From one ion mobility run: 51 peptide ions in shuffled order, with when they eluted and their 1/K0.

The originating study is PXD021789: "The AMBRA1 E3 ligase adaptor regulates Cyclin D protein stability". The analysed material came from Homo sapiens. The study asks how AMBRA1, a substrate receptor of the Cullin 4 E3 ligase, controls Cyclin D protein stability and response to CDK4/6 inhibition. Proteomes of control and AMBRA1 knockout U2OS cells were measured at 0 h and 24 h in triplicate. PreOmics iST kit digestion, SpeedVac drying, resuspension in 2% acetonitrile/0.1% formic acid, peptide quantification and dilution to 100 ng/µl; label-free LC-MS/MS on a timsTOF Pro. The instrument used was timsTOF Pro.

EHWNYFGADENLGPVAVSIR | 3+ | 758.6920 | 26.1 min | 0.906
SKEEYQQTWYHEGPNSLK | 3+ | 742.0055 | 13.9 min | 0.916
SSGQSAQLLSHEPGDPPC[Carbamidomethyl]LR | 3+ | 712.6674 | 16.7 min | 0.881
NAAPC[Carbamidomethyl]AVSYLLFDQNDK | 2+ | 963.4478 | 26.1 min | 1.160
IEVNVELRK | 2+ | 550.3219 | 13.3 min | 0.887
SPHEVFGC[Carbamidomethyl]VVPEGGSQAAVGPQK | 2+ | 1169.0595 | 18.0 min | 1.251
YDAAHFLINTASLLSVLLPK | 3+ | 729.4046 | 46.7 min | 1.003
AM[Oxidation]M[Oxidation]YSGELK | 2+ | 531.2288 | 6.2 min | 0.861
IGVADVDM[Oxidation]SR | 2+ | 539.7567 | 10.5 min | 0.861
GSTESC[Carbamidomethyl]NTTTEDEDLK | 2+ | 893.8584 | 6.4 min | 1.077
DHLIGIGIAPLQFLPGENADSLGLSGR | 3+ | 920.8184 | 35.5 min | 1.064
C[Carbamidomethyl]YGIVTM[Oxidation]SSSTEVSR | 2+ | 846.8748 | 13.3 min | 1.050
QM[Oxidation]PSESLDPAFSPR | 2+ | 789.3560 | 16.7 min | 1.034
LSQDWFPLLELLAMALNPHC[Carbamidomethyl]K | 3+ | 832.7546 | 47.0 min | 1.092
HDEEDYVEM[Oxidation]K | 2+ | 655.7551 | 5.3 min | 0.932
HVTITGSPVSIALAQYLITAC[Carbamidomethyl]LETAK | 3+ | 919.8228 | 39.2 min | 1.142
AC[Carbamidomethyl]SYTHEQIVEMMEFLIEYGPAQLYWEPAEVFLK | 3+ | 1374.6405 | 46.9 min | 1.224
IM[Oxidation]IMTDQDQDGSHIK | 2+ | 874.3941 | 12.4 min | 1.102
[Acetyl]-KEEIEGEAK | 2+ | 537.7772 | 6.5 min | 0.854
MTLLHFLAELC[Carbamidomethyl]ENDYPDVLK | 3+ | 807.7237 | 38.2 min | 0.972
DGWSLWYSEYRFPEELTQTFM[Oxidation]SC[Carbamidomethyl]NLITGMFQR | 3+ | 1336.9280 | 42.5 min | 1.195
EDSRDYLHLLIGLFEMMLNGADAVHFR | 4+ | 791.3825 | 47.0 min | 1.007
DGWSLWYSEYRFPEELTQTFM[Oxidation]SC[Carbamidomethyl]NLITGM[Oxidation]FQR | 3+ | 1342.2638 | 39.7 min | 1.209
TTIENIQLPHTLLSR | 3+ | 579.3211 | 23.8 min | 0.880
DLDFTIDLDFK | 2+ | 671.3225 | 31.8 min | 0.975
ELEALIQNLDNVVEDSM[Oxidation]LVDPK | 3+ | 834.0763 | 38.2 min | 1.047
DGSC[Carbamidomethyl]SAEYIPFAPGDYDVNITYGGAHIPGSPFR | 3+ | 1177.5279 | 31.8 min | 1.114
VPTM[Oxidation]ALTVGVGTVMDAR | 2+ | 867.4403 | 23.6 min | 1.128
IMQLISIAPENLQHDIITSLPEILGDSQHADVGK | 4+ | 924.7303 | 39.4 min | 1.054
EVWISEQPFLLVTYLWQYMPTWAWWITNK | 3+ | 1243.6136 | 47.2 min | 1.168
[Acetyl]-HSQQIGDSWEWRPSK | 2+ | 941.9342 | 21.3 min | 1.129
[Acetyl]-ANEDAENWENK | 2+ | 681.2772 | 3.0 min | 0.950
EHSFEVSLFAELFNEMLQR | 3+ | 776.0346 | 42.5 min | 0.934
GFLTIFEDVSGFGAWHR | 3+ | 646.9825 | 37.2 min | 0.916
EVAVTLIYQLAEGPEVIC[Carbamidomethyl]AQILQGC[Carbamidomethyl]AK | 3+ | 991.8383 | 41.4 min | 1.180
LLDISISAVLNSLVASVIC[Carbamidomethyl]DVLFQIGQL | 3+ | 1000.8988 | 47.9 min | 1.201
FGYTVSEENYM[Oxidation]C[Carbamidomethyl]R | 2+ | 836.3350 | 15.3 min | 1.056
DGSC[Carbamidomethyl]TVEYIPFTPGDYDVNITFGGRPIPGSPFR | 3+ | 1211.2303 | 34.3 min | 1.127
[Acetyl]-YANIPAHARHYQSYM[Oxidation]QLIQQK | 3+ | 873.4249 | 25.2 min | 1.039
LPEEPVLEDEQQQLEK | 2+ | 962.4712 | 20.1 min | 1.129
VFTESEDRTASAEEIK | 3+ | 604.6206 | 11.1 min | 0.873
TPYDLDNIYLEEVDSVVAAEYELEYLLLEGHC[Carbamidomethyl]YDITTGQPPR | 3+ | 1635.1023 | 46.9 min | 1.255
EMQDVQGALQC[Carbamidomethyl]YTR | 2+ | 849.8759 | 18.5 min | 1.106
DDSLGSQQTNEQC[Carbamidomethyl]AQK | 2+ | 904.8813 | 5.3 min | 1.081
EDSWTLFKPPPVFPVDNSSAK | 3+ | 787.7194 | 29.9 min | 0.935
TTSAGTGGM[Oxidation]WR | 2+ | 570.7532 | 5.2 min | 0.856
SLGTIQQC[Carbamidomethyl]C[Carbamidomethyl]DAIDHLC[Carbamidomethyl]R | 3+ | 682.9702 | 18.8 min | 0.933
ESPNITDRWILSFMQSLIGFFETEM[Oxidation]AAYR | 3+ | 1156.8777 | 47.1 min | 1.121
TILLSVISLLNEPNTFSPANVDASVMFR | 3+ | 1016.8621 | 44.2 min | 1.071
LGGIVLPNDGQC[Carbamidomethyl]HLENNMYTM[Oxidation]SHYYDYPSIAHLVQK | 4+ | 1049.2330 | 26.5 min | 1.174
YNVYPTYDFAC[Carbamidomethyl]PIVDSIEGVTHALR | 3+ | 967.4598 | 38.3 min | 1.093